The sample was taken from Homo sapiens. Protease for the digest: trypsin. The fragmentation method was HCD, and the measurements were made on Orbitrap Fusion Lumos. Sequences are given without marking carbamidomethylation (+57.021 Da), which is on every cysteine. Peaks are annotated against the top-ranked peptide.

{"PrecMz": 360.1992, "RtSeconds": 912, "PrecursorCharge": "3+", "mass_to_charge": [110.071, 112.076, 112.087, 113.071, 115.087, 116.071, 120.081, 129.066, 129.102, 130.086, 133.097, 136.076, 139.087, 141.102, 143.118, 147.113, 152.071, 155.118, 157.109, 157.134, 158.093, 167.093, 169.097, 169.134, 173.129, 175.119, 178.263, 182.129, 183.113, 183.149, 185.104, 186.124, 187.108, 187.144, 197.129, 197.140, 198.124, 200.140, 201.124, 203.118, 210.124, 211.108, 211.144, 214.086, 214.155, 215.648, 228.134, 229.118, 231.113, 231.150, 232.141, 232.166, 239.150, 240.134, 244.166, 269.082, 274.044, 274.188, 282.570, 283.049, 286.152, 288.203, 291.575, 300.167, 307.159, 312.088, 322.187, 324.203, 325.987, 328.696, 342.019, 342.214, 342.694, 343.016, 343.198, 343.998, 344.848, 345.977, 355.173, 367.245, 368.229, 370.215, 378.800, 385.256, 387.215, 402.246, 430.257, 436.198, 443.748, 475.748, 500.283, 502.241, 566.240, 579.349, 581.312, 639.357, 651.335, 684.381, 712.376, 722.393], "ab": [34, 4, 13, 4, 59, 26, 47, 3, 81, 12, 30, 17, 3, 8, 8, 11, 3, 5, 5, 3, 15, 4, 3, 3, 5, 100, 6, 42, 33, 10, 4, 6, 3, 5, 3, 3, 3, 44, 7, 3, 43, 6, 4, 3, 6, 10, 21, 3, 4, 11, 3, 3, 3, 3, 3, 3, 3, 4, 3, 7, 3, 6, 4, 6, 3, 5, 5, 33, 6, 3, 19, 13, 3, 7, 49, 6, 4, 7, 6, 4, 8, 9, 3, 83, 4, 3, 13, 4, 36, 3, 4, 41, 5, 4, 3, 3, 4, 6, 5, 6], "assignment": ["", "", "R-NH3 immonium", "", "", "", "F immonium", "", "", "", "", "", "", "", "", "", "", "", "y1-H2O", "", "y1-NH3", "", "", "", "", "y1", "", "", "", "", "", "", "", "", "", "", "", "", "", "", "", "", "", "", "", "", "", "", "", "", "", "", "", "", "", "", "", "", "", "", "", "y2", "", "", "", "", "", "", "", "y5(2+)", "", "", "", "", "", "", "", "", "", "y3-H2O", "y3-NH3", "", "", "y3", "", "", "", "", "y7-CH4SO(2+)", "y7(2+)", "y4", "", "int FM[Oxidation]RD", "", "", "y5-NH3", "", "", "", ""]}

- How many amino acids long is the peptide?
  It has 8 residues.

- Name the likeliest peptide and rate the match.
  1. KFM[Oxidation]RDPIR, 99%

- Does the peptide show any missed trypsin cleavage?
  After K1 and R4; 2 in total.